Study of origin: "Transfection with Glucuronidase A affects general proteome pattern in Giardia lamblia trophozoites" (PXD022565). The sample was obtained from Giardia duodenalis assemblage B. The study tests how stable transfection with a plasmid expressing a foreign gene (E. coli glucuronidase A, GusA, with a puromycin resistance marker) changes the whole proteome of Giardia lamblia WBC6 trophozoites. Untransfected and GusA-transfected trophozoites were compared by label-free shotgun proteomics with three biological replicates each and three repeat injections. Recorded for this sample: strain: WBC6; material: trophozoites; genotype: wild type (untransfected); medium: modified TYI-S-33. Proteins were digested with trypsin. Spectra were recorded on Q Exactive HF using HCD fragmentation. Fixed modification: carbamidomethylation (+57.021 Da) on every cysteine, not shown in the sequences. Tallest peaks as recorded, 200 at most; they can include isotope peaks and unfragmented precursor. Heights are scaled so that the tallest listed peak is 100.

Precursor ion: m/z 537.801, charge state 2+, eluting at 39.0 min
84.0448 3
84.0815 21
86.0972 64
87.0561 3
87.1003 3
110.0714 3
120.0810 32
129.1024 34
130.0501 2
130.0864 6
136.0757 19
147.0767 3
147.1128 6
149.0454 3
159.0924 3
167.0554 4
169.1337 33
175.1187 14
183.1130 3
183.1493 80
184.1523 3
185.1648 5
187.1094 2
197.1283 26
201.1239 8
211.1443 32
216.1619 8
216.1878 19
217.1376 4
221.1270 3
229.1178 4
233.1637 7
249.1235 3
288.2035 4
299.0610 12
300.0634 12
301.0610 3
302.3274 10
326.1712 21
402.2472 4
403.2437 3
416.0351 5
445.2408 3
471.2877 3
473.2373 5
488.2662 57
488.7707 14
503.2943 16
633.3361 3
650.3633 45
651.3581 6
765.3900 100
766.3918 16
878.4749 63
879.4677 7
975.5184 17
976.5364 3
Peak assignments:
175.1187: y1 +R
288.2035: y2 +L
402.2472: y3 +N
503.2943: y4 +T
650.3633: y5 +F
765.3900: y6 +D
878.4749: y7 +L
975.5184: y8 +P
488.2662: y8 2+
197.1283: b2 +VP
633.3361: y5-NH3
169.1337: a2
183.1493: int. PL-CO
201.1239: int. LD-CO
211.1443: int. PL
221.1270: int. FT-CO
229.1178: int. LD
249.1235: int. FT
326.1712: int. PLD
473.2373: int. PLDF
86.0972: imm(L/I)
87.0561: imm(N)
120.0810: imm(F)
87.1003: imm(L/I) M+1
184.1523: int. PL-CO M+1
488.7707: y8 2+ M+1
766.3918: y6 M+1
Peptide call: VPLDFTNLR
Confidence in the match: 0.99
Alternative assignments: none
PTMs: none; Formula: C49H79N13O14; Monoisotopic mass: 1073.5869 Da; Bonds covered: 8 of 8; Observed mass: 1073.587 Da